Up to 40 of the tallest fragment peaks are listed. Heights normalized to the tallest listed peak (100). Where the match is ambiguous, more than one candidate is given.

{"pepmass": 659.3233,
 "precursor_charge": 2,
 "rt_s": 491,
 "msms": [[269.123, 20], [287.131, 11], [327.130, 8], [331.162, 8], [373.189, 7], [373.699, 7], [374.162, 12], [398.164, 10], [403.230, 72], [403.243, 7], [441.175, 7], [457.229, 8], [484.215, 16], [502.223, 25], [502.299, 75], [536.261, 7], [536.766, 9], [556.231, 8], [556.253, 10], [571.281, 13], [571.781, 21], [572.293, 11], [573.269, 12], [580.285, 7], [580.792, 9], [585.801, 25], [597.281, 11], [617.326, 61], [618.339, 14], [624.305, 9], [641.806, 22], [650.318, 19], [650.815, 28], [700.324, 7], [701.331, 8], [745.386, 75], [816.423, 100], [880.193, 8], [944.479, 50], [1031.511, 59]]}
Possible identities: {"ASQSQAQDVRVE": "firm"}
Modifications: none; Chemical formula: C52H88N18O22; Error: -0.0 ppm; Share of listed intensity explained: 84%; Bonds covered: 10 of 11; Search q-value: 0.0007; Protein match: Isocitrate dehydrogenase [NAD] subunit, mitochondrial (Idh3b, Q91VA7); Protein's organism: Mus musculus; Neutral mass: 1316.632 Da; Order not fixed by the main ion series: A1-S2
Annotated peaks: 269.12 -> b3-H2O+, 287.13 -> b3+, 373.19 -> y6++, 374.16 -> b4+, 403.23 -> y3+, 484.22 -> b5-H2O+, 502.22 -> b5+, 502.30 -> y4+, 536.26 -> b10++, 536.77 -> b10++ isotope, 556.23 -> b6-NH3+, 571.28 -> y10-H2O++, 571.78 -> y10-NH3++, 573.27 -> b6+, 580.29 -> y10++, 580.79 -> y10++ isotope, 585.80 -> b11++, 617.33 -> y5+, 650.32 -> parent-H2O++, 650.82 -> parent-NH3++, 701.33 -> b7+, 745.39 -> y6+, 816.42 -> y7+, 944.48 -> y8+, 1031.51 -> y9+

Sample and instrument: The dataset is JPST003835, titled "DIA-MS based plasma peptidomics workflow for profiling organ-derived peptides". Source organism: Mus musculus. Endogenous peptide extraction from mouse plasma (6 µL equivalent) and organs (400 µg equivalent); timsTOF HT LC-MS with DDA and DIA acquisition; some liver DDA runs compare precursor charge ranges 1-5 and 2-5. Sample conditions: material: kidney; extract: endogenous peptide extract. A protease was not used on the sample before the peptides were measured. MS/MS acquired on timsTOF HT.